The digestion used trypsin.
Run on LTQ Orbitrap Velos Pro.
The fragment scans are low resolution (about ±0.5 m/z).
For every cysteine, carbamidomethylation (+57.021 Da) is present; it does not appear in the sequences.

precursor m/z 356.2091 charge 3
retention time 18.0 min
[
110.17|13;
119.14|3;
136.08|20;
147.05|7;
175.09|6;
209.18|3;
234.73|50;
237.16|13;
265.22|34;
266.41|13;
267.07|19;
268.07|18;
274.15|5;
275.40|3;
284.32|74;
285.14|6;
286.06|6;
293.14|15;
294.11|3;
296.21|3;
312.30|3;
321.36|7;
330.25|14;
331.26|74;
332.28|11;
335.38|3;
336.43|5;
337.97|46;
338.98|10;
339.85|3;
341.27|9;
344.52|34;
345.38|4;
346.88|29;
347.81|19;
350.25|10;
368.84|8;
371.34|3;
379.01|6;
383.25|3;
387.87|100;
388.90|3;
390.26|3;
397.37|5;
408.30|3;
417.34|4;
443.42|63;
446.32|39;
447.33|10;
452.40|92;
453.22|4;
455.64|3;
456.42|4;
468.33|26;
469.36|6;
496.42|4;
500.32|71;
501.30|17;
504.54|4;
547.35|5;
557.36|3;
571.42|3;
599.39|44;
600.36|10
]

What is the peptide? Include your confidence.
{"RLTEVHGVR": "99%"}

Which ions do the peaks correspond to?
imm(H) = 110.17; y1 = 175.09; y4++ = 234.73; b7+++ = 265.22; y2 = 274.15; y5++ = 284.32; y3 = 331.26; prec-H2O+++ = 350.25; b6++ = 368.84; b3 = 371.34; y4 = 468.33; y4 isotope = 469.36; b4 = 500.32; b4 isotope = 501.30; b5 = 599.39; b5 isotope = 600.36

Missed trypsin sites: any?
Yes: after R1 (1 in all).

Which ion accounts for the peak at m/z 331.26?
The annotation at m/z 331.26 is y3, which stands for the last 3 residues (GVR), charge 1+.

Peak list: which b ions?
b3, b4, b5, b6 and b7.

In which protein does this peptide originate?
HTH-type transcriptional regulator RamB (ramB, P9WMI1), residues 185 to 193.